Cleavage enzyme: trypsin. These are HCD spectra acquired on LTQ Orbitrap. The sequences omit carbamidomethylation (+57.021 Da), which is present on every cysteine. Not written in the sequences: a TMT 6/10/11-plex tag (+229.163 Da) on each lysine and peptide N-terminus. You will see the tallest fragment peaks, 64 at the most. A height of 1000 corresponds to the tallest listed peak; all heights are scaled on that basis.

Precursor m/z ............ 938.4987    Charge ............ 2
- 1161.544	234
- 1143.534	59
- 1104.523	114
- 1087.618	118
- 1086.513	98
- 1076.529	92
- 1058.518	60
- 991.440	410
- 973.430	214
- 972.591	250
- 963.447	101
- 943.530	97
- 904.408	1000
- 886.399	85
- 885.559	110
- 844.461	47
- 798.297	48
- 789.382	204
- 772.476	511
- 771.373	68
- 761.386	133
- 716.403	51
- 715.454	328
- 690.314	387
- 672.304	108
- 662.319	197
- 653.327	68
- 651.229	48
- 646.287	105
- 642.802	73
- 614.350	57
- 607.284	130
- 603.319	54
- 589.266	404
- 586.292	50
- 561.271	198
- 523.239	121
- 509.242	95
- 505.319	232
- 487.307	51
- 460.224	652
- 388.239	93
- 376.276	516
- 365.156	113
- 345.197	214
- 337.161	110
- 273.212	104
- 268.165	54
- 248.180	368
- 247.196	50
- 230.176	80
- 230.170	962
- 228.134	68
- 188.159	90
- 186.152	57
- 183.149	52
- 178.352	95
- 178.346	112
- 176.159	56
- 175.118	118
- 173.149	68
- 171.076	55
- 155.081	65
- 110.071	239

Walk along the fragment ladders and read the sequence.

The precursor is at m/z 938.4987, its charge is 2+, and its neutral mass is 1874.983 Da.

y-ion series, C-terminus onward, starting at 19.018 (water plus a proton):
y1 376.276: +357.258 = K(+229.16)
y2 505.319: +129.043 = E
y4 715.454: +210.135 = possibly L/I + P (order not shown)
y5 772.476: +57.022 = G
y6 885.559: +113.083 = L/I
y7 972.591: +87.032 = S
y8 1087.618: +115.027 = D
Subtracting the last y ion from MH+: 788.37 = a gap (residues unknown)

b fragments, read from the N-terminus, starting with one proton (1.007):
b1 345.197: +344.190 = D with the terminal +229.16
b2 460.224: +115.027 = D
b3 589.266: +129.042 = E
b4 690.314: +101.048 = T
b5 789.382: +99.068 = V
b6 904.408: +115.026 = D
b7 991.440: +87.032 = S
b8 1104.523: +113.083 = L/I
b9 1161.544: +57.021 = G

From these steps alone: DDETVDSLG[210.135]EK. Read L as L or I.

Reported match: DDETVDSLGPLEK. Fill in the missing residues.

Gap 210.135 -> PL (210.137)
Peptide mass: 1874.988 Da (calculated).

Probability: 99%
Marked peaks:
m/z 376.276: y1
m/z 505.319: y2
m/z 715.454: y4
m/z 772.476: y5
m/z 885.559: y6
m/z 972.591: y7
m/z 1087.618: y8
m/z 345.197: b1
m/z 460.224: b2
m/z 589.266: b3
m/z 690.314: b4
m/z 789.382: b5
m/z 904.408: b6
m/z 991.440: b7
m/z 1104.523: b8
m/z 1161.544: b9
m/z 487.307: y2-H2O
m/z 672.304: b4-H2O
m/z 771.373: b5-H2O
m/z 886.399: b6-H2O
m/z 973.430: b7-H2O
m/z 1086.513: b8-H2O
m/z 1143.534: b9-H2O
m/z 561.271: a3
m/z 662.319: a4
m/z 761.386: a5
m/z 963.447: a7
m/z 1076.529: a8
m/z 155.081: int. GP
m/z 268.165: int. LGP
m/z 230.170: whole tag